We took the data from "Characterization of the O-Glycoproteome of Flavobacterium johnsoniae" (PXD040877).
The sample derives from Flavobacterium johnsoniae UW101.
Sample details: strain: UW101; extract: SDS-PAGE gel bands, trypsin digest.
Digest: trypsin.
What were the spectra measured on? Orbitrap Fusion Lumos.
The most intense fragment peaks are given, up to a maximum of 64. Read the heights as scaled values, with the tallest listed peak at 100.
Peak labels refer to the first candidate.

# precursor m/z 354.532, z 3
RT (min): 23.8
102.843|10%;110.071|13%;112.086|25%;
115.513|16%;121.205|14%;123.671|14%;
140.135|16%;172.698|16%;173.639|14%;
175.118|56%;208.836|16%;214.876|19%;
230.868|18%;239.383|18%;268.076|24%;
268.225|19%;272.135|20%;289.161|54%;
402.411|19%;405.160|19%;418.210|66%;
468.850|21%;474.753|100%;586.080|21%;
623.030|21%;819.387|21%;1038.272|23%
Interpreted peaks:
175.118	y1+ +R
289.161	y2+ +N
418.210	y3+ +E
474.753	y7++
272.135	y2-NH3+
112.086	immonium R-NH3
Candidates: {"ILNRFENR": "99%"}
Mods: none
Bonds covered: 4 of 7
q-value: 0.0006
From protein: Polysaccharide export protein (Fjoh_0353, A5FN31)
Organism: Flavobacterium johnsoniae